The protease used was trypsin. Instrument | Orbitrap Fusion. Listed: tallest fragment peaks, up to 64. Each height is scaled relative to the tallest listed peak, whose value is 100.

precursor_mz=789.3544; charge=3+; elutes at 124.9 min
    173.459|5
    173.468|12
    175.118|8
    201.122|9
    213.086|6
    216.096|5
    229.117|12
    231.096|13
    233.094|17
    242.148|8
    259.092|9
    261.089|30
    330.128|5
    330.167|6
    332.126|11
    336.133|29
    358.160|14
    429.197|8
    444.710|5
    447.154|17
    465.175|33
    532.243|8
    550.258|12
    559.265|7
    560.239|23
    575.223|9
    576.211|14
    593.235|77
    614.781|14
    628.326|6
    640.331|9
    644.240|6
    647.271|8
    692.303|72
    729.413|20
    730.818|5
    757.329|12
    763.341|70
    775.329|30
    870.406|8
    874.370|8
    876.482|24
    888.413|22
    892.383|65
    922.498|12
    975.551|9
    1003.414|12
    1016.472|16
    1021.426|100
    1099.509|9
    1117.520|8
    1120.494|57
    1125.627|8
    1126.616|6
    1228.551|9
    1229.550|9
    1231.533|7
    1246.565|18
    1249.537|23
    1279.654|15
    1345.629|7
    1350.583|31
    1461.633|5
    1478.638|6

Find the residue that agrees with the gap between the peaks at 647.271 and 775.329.
Measured gap 128.058 versus residue mass 128.059: a match to glutamine (Q).

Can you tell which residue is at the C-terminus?
Arginine, symbol R.

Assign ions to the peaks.
175.118 (y1); 336.133 (y2); 465.175 (y3); 233.094 (y3(2+)); 593.235 (y4); 692.303 (y5); 763.341 (y6); 892.383 (y7); 1021.426 (y8); 1120.494 (y9); 1249.537 (y10); 1350.583 (y11); 1478.638 (y12); 261.089 (b2); 332.126 (b3); 447.154 (b4); 560.239 (b5); 647.271 (b6); 775.329 (b7); 888.413 (b8); 1016.472 (b9); 1117.520 (b10); 1246.565 (b11); 1345.629 (b12); 575.223 (y4-H2O); 576.211 (y4-NH3); 874.370 (y7-H2O); 1003.414 (y8-H2O); 1231.533 (y10-H2O); 730.818 (y12-H2O(2+)); 870.406 (b8-H2O); 1099.509 (b10-H2O); 1228.551 (b11-H2O); 532.243 (a5); 201.122 (internal LS); 213.086 (internal TE-H2O); 216.096 (internal SQ); 229.117 (internal DL); 231.096 (internal TE); 242.148 (internal QL); 259.092 (internal EE); 330.128 (internal EEA); 330.167 (internal TEV); 358.160 (internal EVE); 429.197 (internal EADL); 1229.550 (b11-H2O M+1)

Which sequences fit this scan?
MEADLSQLQTEVEEAVQEC[Carboxymethyl]R (prob. 99%)

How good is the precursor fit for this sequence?
The error is 0.0 ppm, given a calculated m/z of 789.3544.

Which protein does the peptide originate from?
Myosin-7 (MYH7, P79293), residues 1730 to 1749 (shared; other genes: 8).